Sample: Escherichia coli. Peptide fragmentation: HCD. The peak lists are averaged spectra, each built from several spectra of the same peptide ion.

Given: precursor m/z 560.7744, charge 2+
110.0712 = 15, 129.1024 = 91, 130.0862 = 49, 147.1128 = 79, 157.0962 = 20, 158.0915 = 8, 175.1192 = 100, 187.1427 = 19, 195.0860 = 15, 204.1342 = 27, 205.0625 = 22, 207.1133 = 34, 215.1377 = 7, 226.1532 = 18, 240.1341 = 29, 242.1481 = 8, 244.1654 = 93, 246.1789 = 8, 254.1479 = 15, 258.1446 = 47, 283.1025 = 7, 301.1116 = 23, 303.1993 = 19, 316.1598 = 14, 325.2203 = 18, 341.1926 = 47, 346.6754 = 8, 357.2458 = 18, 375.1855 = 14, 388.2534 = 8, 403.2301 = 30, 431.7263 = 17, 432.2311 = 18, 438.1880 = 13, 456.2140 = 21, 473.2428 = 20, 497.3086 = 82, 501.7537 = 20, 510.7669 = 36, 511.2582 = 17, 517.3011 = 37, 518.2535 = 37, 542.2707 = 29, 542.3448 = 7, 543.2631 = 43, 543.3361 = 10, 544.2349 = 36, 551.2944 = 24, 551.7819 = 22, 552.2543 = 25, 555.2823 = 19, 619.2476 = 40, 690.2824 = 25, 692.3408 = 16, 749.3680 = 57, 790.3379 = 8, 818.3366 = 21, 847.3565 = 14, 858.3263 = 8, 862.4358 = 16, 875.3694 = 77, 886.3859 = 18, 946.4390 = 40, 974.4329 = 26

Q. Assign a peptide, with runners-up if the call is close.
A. RDSMEAQGVK, confident

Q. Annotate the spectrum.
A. y1-H2O (129.1024), y1-NH3 (130.0862), y1 (147.1128), y2 (246.1789), y3 (303.1993), b8²⁺ (438.1880), prec-H2O²⁺ (551.7819), prec-NH3²⁺ (552.2543), b5 (619.2476), b6 (690.2824), a7 (790.3379), b7 (818.3366), b8-NH3 (858.3263), b8 (875.3694), y9-H2O (946.4390), b9 (974.4329)